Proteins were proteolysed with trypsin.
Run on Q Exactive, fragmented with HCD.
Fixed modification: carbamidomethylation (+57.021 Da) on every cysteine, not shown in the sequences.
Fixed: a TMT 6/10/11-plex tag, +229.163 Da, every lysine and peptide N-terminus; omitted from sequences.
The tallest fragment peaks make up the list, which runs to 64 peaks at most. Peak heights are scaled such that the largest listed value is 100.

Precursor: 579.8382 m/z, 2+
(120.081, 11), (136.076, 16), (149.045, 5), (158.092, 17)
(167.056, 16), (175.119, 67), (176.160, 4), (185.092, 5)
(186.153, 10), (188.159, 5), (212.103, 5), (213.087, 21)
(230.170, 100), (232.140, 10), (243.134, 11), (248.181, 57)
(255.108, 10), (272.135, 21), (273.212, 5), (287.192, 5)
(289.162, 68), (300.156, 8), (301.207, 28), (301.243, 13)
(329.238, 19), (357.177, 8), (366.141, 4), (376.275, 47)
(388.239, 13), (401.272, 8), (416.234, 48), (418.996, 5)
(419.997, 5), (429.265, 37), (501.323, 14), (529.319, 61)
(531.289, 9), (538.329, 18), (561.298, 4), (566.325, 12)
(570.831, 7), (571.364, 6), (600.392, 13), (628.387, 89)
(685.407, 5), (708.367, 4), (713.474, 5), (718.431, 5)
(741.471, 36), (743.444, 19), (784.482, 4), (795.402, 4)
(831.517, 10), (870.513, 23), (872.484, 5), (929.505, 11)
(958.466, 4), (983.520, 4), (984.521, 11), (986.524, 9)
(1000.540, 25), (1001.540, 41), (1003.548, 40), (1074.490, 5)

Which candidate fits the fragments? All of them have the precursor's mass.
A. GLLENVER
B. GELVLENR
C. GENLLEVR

Selected: B, GELVLENR.

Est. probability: 99%
Peak assignments:
mz,ion
158.092,y1-NH3
175.119,y1
230.170,cleaved tag
243.134,internal-EL
272.135,y2-NH3
287.192,b1
289.162,y2
357.177,internal-LEN
388.239,a2
416.234,b2
501.323,a3
529.319,b3
531.289,y4
570.831,precursor-H2O 2+
600.392,a4
628.387,b4
713.474,a5
741.471,b5
743.444,y6
870.513,b6
872.484,y7